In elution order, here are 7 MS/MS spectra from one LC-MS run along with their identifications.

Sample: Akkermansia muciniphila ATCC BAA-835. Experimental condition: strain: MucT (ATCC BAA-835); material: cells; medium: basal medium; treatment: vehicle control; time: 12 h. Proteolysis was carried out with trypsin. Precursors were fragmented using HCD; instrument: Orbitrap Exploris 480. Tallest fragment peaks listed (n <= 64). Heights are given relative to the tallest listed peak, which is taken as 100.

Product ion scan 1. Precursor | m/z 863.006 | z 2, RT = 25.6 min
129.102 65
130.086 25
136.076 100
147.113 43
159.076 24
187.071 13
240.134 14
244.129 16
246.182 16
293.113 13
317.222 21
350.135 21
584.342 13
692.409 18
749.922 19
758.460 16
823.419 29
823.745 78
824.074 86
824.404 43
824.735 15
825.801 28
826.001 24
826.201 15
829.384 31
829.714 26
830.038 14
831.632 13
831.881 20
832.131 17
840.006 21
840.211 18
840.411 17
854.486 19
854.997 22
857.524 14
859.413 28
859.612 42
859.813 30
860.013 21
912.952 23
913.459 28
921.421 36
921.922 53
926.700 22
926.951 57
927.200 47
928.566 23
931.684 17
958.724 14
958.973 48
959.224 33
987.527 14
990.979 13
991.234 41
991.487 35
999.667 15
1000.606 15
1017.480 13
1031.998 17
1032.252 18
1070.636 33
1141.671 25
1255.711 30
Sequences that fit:
- ILDKNAAAAVLKAEAAR | 90%
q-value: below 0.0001
Peak annotations: 1070.636 = y11, 1255.711 = y13, 1141.671 = y12, 928.566 = y9, 749.922 = y15^2, 854.486 = precursor-17^2, 692.409 = y14^2, 758.460 = y7, 857.524 = y8, 584.342 = b5

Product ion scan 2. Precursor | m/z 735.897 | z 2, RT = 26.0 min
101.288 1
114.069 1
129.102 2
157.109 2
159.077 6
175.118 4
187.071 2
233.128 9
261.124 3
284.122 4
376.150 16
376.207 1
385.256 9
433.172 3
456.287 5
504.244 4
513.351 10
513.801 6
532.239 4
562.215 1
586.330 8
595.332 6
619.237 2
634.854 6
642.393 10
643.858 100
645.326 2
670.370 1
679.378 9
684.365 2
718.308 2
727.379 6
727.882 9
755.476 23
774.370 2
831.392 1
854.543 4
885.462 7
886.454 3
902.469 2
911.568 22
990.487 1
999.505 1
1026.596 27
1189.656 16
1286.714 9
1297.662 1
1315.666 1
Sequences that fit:
- RQWSLVDNPSLR | 90%
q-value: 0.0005
Peak annotations: 727.882 = precursor-17^2 isotope, 586.330 = y5, 885.462 = b7, 727.379 = precursor-17^2, 175.118 = y1, 157.109 = y1-18, 999.505 = b8, 1297.662 = y11-17
Probable co-eluting peptide: DAPYDGVLEKPLR [z=2] - 187.071 = b2, 284.122 = b3, 385.256 = y3, 513.351 = y4, 562.215 = b5, 619.237 = b6, 642.393 = y5, 718.308 = b7, 755.476 = y6, 831.392 = b8, 854.543 = y7, 911.568 = y8, 1026.596 = y9, 1189.656 = y10, 1286.714 = y11

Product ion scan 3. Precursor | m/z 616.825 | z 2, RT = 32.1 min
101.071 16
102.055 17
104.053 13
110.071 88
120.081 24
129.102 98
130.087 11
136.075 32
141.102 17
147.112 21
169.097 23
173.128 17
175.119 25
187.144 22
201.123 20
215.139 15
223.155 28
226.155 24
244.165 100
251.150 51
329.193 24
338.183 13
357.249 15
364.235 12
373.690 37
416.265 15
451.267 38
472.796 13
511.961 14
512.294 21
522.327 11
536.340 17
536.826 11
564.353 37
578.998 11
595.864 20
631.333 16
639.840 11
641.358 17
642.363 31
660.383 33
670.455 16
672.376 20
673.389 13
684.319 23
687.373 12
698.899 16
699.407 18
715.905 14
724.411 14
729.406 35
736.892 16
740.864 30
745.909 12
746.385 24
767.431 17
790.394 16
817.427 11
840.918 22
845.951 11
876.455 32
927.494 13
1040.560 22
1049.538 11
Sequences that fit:
- LDQFGPFVPGR | 90%
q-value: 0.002
Peak annotations: 729.406 = y7, 175.119 = y1, 329.193 = y3, 120.081 = imm(F), 201.123 = a2, 672.376 = y6, 101.071 = imm(Q)

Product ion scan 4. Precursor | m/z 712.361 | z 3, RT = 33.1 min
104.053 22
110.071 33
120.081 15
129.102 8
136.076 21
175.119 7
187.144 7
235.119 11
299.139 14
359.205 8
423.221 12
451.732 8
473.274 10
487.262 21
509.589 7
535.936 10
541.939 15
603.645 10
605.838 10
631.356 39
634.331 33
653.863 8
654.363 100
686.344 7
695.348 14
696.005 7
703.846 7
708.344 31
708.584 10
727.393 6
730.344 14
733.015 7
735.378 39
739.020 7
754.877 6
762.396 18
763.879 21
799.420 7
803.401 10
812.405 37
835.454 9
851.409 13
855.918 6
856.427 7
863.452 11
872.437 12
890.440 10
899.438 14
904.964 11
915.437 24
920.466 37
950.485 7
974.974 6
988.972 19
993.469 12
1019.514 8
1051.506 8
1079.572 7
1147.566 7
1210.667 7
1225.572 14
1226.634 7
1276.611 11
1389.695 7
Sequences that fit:
- YYPNGGGSIFTFEIKGGAEK | 90%
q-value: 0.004
Peak annotations: 136.076 = imm(Y), 762.396 = y15-17^2, 120.081 = imm(F), 299.139 = a2, 904.964 = y18^2, 603.645 = y18^3, 129.102 = y1-18, 856.427 = y17^2, 1226.634 = y11, 1079.572 = y10, 799.420 = y16^2
Probable co-eluting peptide: RVLFDMTGMSSPHLEQFHTFGAPSR [z=4] - 175.119 = y1, 359.205 = y3, 487.262 = y5, 631.356 = b5, 634.331 = y6, 735.378 = y7, 872.437 = y8, 920.466 = b8, 1051.506 = b9, 1147.566 = y10, 1225.572 = b11, 1276.611 = y11, 1389.695 = y12

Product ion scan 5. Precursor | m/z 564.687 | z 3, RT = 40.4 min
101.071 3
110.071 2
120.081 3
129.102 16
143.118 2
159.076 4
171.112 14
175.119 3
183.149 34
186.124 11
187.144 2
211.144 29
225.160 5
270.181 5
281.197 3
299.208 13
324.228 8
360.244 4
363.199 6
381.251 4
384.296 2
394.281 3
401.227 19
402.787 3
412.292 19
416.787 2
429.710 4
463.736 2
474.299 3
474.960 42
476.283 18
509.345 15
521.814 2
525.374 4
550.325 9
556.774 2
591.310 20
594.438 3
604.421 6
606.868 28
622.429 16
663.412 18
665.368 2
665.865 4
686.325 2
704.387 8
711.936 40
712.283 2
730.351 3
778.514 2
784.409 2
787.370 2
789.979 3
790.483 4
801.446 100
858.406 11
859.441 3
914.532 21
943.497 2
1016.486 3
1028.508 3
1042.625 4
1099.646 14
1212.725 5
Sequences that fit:
- LGVPLLGKIPLDISTR | 99%
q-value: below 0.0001
Peak annotations: 801.446 = y7, 474.960 = y13^3, 711.936 = y13^2, 183.149 = internal PL-28, 211.144 = internal PL, 606.868 = y11^2, 914.532 = y8, 591.310 = y5, 412.292 = internal LLGK, 401.227 = y7^2, 663.412 = y12^2, 476.283 = y4, 622.429 = internal PLLGKI, 509.345 = internal PLLGK, 1099.646 = y10, 171.112 = b2, 299.208 = internal LGK, 186.124 = internal GK, 550.325 = y10^2, 704.387 = y6, 324.228 = internal PLL, 363.199 = y3, 1212.725 = y11, 270.181 = b3, 381.251 = b8-17^2, 790.483 = y15^2 isotope, 1042.625 = y9, 175.119 = y1, 789.979 = y15^2, 143.118 = a2, 521.814 = y9^2, 778.514 = b8

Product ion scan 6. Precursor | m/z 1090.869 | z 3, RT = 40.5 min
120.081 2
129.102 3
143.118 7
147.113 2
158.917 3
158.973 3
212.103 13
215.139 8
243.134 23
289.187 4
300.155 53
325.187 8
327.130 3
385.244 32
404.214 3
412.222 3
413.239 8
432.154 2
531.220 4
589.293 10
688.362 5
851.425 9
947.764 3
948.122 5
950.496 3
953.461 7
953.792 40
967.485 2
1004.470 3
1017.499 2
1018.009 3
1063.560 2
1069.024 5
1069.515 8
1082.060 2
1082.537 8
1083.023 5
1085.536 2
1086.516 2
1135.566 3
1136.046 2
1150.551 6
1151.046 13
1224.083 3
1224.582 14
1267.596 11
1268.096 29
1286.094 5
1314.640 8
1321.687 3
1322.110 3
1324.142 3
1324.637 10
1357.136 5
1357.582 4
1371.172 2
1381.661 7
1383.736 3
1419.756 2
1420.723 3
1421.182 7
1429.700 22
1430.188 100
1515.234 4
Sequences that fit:
- LEGIPNLSFYCTGGHFDREALVYVGQDAAK | 99%
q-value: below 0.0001
Peak annotations: 300.155 = b3, 385.244 = a4, 1268.096 = y23^2 isotope, 243.134 = b2, 1429.700 = y26^2, 1151.046 = y21^2 isotope, 1267.596 = y23^2, 589.293 = y6, 851.425 = y8, 413.239 = b4, 215.139 = a2, 325.187 = internal IPN, 1421.182 = y26-17^2, 1150.551 = y21^2, 688.362 = y7, 1069.024 = y20^2, 289.187 = y3, 129.102 = y1-18, 950.496 = y9, 1018.009 = y19^2 isotope, 1224.083 = y22^2, 412.222 = internal PNLS, 1324.142 = y24^2, 404.214 = y4, 1004.470 = b18^2, 1017.499 = y19^2, 1419.756 = y13, 147.113 = y1, 120.081 = imm(F)

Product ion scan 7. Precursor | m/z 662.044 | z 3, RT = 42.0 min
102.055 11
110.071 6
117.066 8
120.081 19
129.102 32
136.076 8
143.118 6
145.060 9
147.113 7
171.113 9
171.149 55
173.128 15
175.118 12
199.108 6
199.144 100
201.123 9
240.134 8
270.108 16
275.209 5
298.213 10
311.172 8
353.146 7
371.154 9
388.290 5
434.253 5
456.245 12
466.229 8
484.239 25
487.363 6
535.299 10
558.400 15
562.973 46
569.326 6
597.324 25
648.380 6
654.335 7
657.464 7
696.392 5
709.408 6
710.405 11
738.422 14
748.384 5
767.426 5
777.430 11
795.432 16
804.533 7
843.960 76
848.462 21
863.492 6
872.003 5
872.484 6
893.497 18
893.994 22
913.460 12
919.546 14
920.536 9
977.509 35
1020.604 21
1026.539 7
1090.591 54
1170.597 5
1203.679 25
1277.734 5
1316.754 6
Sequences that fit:
- VVVPGDTLIIEAELTKMR | 99%
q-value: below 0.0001
Peak annotations: 199.144 = b2, 843.960 = y15^2, 171.149 = a2, 1090.591 = y9, 562.973 = y15^3, 977.509 = y8, 484.239 = internal PGDTL, 1203.679 = y10, 597.324 = internal PGDTLI, 893.994 = y16^2 isotope, 848.462 = y7, 893.497 = y16^2, 270.108 = internal PGD, 795.432 = y14^2, 175.118 = y1, 777.430 = y6, 102.055 = imm(E), 298.213 = b3, 535.299 = y4, 371.154 = internal PGDT, 709.408 = y12^2, 648.380 = y5, 1316.754 = y11, 434.253 = y3